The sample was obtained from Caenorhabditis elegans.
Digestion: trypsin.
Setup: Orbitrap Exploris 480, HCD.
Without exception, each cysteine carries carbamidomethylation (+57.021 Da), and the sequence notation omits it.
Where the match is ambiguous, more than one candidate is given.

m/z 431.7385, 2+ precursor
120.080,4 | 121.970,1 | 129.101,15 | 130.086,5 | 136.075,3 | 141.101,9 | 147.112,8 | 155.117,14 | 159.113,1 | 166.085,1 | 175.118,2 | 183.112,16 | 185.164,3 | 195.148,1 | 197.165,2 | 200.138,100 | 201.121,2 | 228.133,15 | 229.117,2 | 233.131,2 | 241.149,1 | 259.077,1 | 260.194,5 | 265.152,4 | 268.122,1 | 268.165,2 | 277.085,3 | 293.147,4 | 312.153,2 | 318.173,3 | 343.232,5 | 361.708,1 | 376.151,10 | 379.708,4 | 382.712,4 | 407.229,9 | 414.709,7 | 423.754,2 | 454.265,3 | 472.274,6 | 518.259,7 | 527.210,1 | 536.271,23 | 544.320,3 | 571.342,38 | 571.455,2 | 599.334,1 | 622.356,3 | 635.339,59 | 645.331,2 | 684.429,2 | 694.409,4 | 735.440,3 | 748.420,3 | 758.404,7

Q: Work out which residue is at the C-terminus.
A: That is lysine (K).

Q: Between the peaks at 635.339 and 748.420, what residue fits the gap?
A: That is a gap of 113.081, so it matches leucine or isoleucine (L/I) (residue mass 113.084).

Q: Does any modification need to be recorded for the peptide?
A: Yes. The peptide carries the following: oxidation on M5.

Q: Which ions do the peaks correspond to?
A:
200.14  a2
635.34  y5
571.34  y5-CH4SO
536.27  y4
228.13  b2
129.10  y1-H2O
376.15  internal VEM(ox)
407.23  y3
147.11  y1
518.26  y4-H2O
472.27  y4-CH4SO
260.19  y2
130.09  y1-NH3
343.23  y3-CH4SO
748.42  y6
318.17  y5(2+)
277.09  internal EM(ox)
229.12  internal VE
201.12  internal VE-CO

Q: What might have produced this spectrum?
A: NIVEM(ox)LK - 0.99

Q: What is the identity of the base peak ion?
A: m/z 200.138, ion a2, the first 2 residues (NI), charge 1+, minus CO.

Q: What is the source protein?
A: Protein kinase domain-containing protein (CELE_F52B5.2, Q20643), residues 73 to 79.